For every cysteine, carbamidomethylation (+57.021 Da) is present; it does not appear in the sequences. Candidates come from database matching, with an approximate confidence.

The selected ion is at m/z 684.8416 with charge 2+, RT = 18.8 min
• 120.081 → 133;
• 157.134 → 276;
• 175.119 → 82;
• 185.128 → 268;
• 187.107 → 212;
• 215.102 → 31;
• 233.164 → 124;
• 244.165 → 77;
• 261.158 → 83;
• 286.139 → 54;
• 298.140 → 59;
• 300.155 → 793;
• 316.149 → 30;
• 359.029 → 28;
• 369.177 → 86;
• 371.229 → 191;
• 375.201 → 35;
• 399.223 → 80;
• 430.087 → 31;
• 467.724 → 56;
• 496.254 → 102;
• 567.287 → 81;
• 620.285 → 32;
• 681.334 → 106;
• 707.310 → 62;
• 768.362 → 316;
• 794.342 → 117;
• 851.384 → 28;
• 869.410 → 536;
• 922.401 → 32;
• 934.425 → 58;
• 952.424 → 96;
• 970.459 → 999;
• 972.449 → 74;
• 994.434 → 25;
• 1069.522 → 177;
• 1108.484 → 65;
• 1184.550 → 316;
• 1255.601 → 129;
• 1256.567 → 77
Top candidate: IADVTTSNAGTYR
Confidence: secure, 99%
Modifications: none
Formula: C57H93N17O22
Monoisotopic mass: 1367.6681 Da
Mass error: +0.4 ppm
Cleavages seen: 10 of 12
Order taken from the database: G10-Y12
Fragment matches:
- 970.459: y9
- 300.155: b3
- 869.410: y8
- 768.362: y7
- 1184.550: y11
- 157.134: a2
- 185.128: b2
- 187.107: int. DV-CO
- 371.229: a4
- 1069.522: y10
- 1255.601: y12
- 681.334: y6
- 496.254: y4
- 175.119: y1
- 567.287: y5
- 399.223: b4
- 298.140: int. DVT-H2O
- 286.139: int. ADV
- 215.102: int. DV
- 316.149: int. DVT

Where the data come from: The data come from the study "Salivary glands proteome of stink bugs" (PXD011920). Salivary glands of four mature females per species dissected, sonicated in extraction buffer, centrifuged; reduced, alkylated, 2D Clean-Up Kit, in-solution trypsin digestion; nanoLC-ESI Q Exactive Plus, positive mode. Experimental condition: material: salivary glands (mature females); extract: soluble protein, trypsin digest. Proteins were cut into peptides with trypsin. Acquired on Q Exactive Plus.